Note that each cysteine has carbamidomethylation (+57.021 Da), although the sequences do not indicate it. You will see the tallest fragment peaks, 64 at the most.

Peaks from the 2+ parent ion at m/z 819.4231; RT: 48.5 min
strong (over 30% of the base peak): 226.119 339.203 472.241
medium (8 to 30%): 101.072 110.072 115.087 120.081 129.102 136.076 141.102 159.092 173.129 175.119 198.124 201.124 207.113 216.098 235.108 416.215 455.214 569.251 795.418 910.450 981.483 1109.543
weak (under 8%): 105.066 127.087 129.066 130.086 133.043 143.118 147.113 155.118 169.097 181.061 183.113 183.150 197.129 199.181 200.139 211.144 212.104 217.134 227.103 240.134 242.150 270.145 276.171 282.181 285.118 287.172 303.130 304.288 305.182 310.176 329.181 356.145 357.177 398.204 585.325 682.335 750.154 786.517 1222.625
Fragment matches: 175.119 y1; 569.251 y4; 682.335 y5; 795.418 y6; 910.450 y7; 981.483 y8; 1109.543 y9; 1222.625 y10; 201.124 b2; 416.215 b4; 183.113 b2-H2O; 270.145 b3-H2O; 398.204 b4-H2O; 173.129 a2; 285.118 internal-SSQ-H2O; 303.130 internal-SSQ; 329.181 internal-SQI; 101.072 Q immonium; 120.081 F immonium; 133.043 C(cam) immonium
Candidate: ISSQIQADLISCFR
Chance of being right: 99%
PTMs: only the fixed ones | Elemental formula: C70H116N20O23S | Calculated mass: 1636.8243 Da | Precursor mass error: +4.5 ppm | Intensity explained: 28% | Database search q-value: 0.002 | Measured neutral mass: 1636.832 Da

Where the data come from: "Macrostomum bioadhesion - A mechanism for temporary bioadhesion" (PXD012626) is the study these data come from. The biological material was derived from Macrostomum lignano. Experimental condition: strain: DV1. Protease: trypsin. The instrument was Q Exactive, and the fragmentation method was HCD.